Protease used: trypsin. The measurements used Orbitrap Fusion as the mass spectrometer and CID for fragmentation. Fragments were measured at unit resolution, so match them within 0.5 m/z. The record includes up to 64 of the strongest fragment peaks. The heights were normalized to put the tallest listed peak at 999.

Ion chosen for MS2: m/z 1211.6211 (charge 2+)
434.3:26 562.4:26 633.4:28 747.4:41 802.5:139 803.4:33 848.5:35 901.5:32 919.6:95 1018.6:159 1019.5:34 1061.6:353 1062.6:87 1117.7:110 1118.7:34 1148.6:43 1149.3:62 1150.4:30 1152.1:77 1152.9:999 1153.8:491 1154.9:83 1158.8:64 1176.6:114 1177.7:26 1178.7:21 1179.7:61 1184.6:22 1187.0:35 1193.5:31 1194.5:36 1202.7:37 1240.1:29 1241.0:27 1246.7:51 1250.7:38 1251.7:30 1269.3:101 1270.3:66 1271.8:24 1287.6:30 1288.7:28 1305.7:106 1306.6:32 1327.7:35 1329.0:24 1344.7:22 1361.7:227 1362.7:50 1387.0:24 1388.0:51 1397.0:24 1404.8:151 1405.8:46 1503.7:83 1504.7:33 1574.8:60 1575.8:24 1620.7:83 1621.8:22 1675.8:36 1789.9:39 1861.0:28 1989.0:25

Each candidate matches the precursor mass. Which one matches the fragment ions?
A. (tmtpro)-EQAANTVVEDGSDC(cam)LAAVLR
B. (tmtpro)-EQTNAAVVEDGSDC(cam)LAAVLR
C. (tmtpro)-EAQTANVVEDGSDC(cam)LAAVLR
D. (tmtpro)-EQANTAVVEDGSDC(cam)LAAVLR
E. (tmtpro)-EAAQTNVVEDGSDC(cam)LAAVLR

D: (tmtpro)-EQANTAVVEDGSDC(cam)LAAVLR. Counting the matched b and y ions gives 18 for A, 18 for B, 16 for C, 22 for D and 14 for E.

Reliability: confident, 99%
Marked peaks:
- y7+, 802.5
- y10+, 1061.6
- y11+, 1176.6
- y12+, 1305.7
- y13+, 1404.8
- y14+, 1503.7
- y15+, 1574.8
- y16+, 1675.8
- y17+, 1789.9
- y18+, 1861.0
- y19+, 1989.0
- b1+, 434.3
- b2+, 562.4
- b3+, 633.4
- b4+, 747.4
- b5+, 848.5
- b6+, 919.6
- b7+, 1018.6
- b8+, 1117.7
- b9+, 1246.7
- b10+, 1361.7
- b13+, 1620.7
- y12-H2O+, 1287.6
- b6-H2O+, 901.5
- b10-NH3+, 1344.7
- precursor-H2O++, 1202.7
- y7+ 13C, 803.4
- b7+ 13C, 1019.5
- y10+ 13C, 1062.6
- b8+ 13C, 1118.7
- y11+ 13C, 1177.7
- y12+ 13C, 1306.6
- b10+ 13C, 1362.7
- y13+ 13C, 1405.8
- y14+ 13C, 1504.7
- y15+ 13C, 1575.8
- b13+ 13C, 1621.8